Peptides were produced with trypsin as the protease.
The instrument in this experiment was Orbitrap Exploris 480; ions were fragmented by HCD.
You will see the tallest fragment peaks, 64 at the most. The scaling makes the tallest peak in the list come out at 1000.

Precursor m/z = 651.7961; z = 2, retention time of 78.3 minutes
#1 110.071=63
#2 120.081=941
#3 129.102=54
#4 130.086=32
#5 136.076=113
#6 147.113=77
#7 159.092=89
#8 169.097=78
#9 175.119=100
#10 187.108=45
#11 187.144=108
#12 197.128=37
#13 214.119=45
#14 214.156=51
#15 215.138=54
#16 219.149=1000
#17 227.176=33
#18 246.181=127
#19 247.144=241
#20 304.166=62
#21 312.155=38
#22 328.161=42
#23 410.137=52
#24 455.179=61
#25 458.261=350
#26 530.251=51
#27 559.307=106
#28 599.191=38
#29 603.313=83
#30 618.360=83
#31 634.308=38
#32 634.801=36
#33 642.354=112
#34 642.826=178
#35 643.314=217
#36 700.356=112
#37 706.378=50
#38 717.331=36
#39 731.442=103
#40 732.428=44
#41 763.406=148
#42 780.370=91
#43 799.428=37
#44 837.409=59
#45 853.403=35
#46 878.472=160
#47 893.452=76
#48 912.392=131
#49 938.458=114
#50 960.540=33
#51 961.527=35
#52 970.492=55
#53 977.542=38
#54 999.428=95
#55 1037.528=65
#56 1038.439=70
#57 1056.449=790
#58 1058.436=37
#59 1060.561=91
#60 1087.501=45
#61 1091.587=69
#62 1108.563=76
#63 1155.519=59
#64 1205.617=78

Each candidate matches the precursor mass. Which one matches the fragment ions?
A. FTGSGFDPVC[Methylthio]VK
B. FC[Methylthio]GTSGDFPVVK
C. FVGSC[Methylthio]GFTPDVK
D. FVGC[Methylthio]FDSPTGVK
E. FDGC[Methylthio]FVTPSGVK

Best fit: C
Matching b and y ions: 4 for A, 4 for B, 12 for C, 7 for D and 3 for E.

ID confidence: confident
Fragment assignments: {"120.081": "F immonium", "129.102": "y1-H2O", "130.086": "y1-NH3", "147.113": "y1", "219.149": "a2", "246.181": "y2", "247.144": "b2", "304.166": "b3", "312.155": "int. PDV", "458.261": "y4", "559.307": "y5", "706.378": "y6", "763.406": "y7", "912.392": "y8", "999.428": "y9", "1038.439": "y10-H2O", "1056.449": "y10", "1155.519": "y11"}